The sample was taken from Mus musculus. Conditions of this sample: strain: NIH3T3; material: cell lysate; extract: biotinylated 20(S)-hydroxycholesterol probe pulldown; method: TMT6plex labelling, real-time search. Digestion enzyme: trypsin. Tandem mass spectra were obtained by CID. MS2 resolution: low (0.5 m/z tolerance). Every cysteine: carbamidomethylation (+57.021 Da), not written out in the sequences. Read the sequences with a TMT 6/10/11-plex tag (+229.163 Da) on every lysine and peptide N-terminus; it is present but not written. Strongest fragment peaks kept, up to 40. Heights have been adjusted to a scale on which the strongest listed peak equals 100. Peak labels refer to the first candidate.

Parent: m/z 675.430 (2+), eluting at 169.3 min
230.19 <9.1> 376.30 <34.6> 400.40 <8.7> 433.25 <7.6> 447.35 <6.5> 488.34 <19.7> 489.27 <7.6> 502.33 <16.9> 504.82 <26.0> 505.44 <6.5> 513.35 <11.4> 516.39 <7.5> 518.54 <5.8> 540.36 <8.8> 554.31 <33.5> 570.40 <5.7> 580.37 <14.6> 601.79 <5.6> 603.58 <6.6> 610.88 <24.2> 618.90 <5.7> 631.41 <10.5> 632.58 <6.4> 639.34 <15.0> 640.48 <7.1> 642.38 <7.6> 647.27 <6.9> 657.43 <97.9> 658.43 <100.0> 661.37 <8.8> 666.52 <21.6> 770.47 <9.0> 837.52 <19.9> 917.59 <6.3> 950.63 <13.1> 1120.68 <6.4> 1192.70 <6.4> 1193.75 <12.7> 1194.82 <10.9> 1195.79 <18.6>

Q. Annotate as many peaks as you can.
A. y1 at 376.30, y2 at 433.25, y3 at 580.37, y6 at 837.52, y7 at 950.63, b2 at 400.40, b3 at 513.35, b4 at 570.40, b5 at 657.43, b6 at 770.47, b7 at 917.59, b5-H2O at 639.34, prec-H2O^2 at 666.52, b5-H2O iso1 at 640.48

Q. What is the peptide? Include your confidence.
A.
1) GLLGSIFGK, 99%